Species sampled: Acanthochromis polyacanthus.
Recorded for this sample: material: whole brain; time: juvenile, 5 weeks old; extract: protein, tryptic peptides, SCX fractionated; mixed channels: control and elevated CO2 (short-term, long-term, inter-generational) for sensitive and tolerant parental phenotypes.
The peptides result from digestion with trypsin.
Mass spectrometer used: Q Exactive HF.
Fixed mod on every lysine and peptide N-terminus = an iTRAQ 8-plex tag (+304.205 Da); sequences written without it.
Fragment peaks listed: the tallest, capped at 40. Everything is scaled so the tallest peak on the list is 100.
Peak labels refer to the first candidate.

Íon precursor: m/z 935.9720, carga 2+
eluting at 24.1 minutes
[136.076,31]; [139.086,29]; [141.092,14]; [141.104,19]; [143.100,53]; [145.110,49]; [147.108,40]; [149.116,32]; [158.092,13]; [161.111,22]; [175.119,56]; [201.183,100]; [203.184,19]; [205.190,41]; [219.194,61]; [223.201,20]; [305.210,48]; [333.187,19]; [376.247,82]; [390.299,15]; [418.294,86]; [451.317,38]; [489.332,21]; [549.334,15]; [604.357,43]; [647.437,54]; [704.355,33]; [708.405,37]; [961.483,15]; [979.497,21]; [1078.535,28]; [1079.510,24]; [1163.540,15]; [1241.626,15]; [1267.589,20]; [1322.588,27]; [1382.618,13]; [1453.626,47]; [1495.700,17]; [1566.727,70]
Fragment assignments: 175.119: y1+ +R, 708.405: y6+, 1267.589: y11+, 1382.618: y12+ +D, 1495.700: y13+ +L, 376.247: b1+ +A, 489.332: b2+ +L, 604.357: b3+ +D, 1163.540: b8+, 158.092: y1-NH3+, 136.076: imm(Y), 305.210: whole tag
Proposed peptide: ALDQSDNDISAVYR, high, 90%
Share of listed intensity explained: 28%; Cleavages seen: 5 of 13; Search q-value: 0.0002; Residues the ladder does not order: Q4-D8, I9-Y13